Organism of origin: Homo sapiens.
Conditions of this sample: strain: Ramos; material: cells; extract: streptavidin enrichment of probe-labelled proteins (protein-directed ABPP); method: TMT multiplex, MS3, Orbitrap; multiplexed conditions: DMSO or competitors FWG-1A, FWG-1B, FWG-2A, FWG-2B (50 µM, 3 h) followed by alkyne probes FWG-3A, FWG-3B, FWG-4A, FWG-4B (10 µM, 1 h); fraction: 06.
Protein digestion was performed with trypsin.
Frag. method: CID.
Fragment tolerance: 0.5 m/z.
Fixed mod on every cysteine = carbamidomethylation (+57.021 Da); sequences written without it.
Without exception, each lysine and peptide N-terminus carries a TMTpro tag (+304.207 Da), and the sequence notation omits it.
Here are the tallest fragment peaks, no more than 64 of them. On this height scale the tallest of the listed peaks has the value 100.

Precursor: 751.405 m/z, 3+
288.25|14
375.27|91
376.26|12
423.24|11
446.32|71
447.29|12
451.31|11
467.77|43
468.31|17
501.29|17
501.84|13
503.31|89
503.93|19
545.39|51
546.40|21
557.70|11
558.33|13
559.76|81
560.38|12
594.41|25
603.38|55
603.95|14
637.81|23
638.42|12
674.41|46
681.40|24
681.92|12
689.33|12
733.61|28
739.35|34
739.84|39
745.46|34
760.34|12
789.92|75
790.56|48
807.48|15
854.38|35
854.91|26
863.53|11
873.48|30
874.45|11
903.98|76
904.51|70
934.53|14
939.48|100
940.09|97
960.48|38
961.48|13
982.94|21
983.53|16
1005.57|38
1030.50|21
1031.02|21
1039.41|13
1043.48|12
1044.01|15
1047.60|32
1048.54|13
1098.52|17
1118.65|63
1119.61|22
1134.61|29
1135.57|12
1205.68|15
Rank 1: LQTSEAALSSSQAEVASLR
Reliability: firm
Other possibilities: -
Modified residues: only the fixed ones
Calculated monoisotopic mass: 2251.1980 Da
Explained intensity: 55%
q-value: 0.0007
Protein match: Kinesin-like protein KIFC1 (KIFC1, Q9BW19)
Residues: 255-273
Neutral mass: 2251.193 Da
Order taken from the database: L1-E5, L18-R19
Fragment matches:
288.25|14 <y2>
375.27|91 <y3>
376.26|12 <y3 isotope>
423.24|11 <?>
446.32|71 <y4>
447.29|12 <y4 isotope>
451.31|11 <?>
467.77|43 <?>
468.31|17 <?>
501.29|17 <?>
501.84|13 <?>
503.31|89 <?>
503.93|19 <?>
545.39|51 <y5>
546.40|21 <?>
557.70|11 <?>
558.33|13 <?>
559.76|81 <?>
560.38|12 <?>
594.41|25 <b9-H2O++>
603.38|55 <b9++>
603.95|14 <?>
637.81|23 <?>
638.42|12 <?>
674.41|46 <y6>
681.40|24 <b11-H2O++>
681.92|12 <?>
689.33|12 <?>
733.61|28 <?>
739.35|34 <?>
739.84|39 <?>
745.46|34 <y7>
760.34|12 <?>
789.92|75 <b13++>
790.56|48 <?>
807.48|15 <?>
854.38|35 <b14++ or y17++>
854.91|26 <?>
863.53|11 <b5>
873.48|30 <y8>
874.45|11 <y8 isotope>
903.98|76 <b15++>
904.51|70 <?>
934.53|14 <b6>
939.48|100 <b16++>
940.09|97 <?>
960.48|38 <y9>
961.48|13 <y9 isotope>
982.94|21 <b17++>
983.53|16 <?>
1005.57|38 <b7>
1030.50|21 <y10-NH3 or b18-H2O++>
1031.02|21 <?>
1039.41|13 <?>
1043.48|12 <?>
1044.01|15 <?>
1047.60|32 <y10>
1048.54|13 <y10 isotope>
1098.52|17 <?>
1118.65|63 <b8>
1119.61|22 <b8 isotope>
1134.61|29 <y11>
1135.57|12 <y11 isotope>
1205.68|15 <b9>